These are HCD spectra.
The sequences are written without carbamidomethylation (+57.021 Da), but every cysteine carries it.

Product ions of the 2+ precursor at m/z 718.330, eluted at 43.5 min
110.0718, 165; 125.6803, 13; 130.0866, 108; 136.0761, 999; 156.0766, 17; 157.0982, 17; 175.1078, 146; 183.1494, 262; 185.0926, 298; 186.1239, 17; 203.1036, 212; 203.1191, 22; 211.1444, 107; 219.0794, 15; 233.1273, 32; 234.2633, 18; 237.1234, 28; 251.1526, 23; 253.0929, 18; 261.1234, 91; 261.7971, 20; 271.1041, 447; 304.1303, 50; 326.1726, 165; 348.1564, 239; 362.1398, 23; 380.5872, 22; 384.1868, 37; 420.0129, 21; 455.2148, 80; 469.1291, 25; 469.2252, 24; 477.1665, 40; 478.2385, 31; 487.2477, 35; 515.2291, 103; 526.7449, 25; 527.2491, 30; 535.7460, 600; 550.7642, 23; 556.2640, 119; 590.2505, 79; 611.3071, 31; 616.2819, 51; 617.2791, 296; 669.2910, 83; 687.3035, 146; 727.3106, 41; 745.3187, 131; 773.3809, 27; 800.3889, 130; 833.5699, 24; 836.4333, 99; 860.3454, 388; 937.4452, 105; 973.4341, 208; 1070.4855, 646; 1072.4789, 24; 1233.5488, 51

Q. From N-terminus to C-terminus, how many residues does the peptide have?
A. 12 residues long.

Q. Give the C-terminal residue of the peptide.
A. Asparagine, N.

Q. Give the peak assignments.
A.
* 271.10 = y2
* 384.19 = y3
* 515.23 = y4
* 616.28 = y5
* 745.32 = y6
* 860.35 = y7
* 973.43 = y8
* 1070.49 = y9
* 535.75 = y9++
* 1233.55 = y10
* 617.28 = y10++
* 203.10 = b2
* 253.09 = y2-H2O
* 727.31 = y6-H2O
* 526.74 = y9-H2O++
* 185.09 = b2-H2O
* 348.16 = b3-H2O
* 175.11 = a2
* 183.15 = PI-CO internal
* 211.14 = PI internal
* 233.13 = YP-CO internal
* 251.15 = IH internal
* 261.12 = YP internal
* 326.17 = PID internal
* 362.14 = ETM internal
* 455.21 = PIDE internal
* 477.17 = DETM internal
* 556.26 = PIDET internal
* 687.30 = PIDETM internal
* 110.07 = H immonium
* 136.08 = Y immonium
* 527.25 = y9-H2O++ isotope

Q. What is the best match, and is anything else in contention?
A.
#1 TTYPIDETMIHN[Deamidated] - 90%

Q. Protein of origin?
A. GDP-L-fucose synthase (GFUS, Q13630), residues 122 to 133.

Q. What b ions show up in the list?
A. b2.